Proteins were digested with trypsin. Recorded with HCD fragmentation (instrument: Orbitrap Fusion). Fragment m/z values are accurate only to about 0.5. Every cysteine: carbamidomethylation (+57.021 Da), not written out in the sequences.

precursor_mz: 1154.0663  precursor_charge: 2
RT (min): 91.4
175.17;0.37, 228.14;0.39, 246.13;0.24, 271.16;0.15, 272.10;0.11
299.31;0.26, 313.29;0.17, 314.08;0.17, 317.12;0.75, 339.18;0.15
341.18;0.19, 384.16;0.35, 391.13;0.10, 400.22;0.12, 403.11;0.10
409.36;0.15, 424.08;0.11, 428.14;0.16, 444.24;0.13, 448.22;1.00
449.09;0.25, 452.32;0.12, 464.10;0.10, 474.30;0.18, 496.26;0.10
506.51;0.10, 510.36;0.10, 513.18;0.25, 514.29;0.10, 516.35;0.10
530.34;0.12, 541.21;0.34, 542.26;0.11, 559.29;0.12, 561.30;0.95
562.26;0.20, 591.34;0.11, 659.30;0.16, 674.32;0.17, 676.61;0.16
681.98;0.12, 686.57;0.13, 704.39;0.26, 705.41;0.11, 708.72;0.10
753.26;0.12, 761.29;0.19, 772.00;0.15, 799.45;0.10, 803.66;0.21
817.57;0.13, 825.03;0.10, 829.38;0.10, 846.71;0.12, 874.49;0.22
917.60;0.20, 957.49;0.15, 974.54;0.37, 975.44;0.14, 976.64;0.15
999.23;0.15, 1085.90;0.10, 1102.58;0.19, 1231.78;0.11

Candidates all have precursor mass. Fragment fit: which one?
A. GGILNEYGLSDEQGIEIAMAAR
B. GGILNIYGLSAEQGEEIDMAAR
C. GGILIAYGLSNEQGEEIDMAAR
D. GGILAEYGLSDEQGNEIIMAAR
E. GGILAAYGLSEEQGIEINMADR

Option D, GGILAEYGLSDEQGNEIIMAAR. The counts of b and y ions that match are 9 for A, 7 for B, 8 for C, 17 for D and 3 for E.

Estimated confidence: 0.99
Fragment annotation:
| m/z | ion |
|---|---|
| 175.17 | y1 |
| 228.14 | b3 |
| 246.13 | y2 |
| 313.29 | a4 |
| 317.12 | y3 |
| 341.18 | b4 |
| 448.22 | y4 |
| 449.09 | y4 iso1 |
| 541.21 | b6 |
| 542.26 | b6 iso1 |
| 561.30 | y5 |
| 562.26 | y5 iso1 |
| 674.32 | y6 |
| 704.39 | b7 |
| 705.41 | b7 iso1 |
| 761.29 | b8 |
| 874.49 | b9 |
| 917.60 | y8 |
| 957.49 | y9-NH3 |
| 974.54 | y9 |
| 975.44 | y9 iso1 |
| 1102.58 | y10 |